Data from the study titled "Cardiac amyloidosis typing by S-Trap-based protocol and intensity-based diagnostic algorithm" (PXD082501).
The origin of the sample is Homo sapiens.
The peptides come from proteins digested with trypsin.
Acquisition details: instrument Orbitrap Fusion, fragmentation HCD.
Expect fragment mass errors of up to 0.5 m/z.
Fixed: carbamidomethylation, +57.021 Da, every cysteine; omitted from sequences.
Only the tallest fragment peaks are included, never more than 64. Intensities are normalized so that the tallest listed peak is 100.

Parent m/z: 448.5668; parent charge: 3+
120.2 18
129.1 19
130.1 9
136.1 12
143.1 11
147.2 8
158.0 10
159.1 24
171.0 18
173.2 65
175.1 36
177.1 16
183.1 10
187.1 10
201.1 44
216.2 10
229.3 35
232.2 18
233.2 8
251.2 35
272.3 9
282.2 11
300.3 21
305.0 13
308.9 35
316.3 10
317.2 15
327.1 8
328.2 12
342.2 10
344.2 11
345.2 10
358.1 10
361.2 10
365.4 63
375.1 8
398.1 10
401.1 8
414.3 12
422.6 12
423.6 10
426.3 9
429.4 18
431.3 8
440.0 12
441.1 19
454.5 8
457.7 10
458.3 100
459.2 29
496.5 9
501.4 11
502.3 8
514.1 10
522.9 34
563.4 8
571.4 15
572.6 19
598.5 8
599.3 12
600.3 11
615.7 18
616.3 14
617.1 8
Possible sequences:
  SLVEESQLPEGR	near certain, 99%
Chemical formula: C56H94N16O22
Theoretical neutral mass: 1342.6729 Da
Mass error: +4.2 ppm
Matched intensity: 41%
Cleavages seen: 8 of 11
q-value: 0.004
Protein: Titin (TTN, Q8WZ42)
Protein positions: 1799-1810
Protein's organism: Homo sapiens
Observed mass: 1342.679 Da
Residues the ladder does not order: S1-L2, E5-Q7
Annotation: 175.1: y1 +R; 232.2: y2 +G; 361.2: y3 +E; 458.3: y4 +P; 571.4: y5 +L; 522.9: y9++; 572.6: y10++ +V; 201.1: b2 +SL; 300.3: b3 +V; 429.4: b4 +E; 344.2: y3-NH3; 563.4: y10-H2O++; 183.1: b2-H2O; 282.2: b3-H2O; 173.2: a2; 272.3: a3; 459.2: y4 13C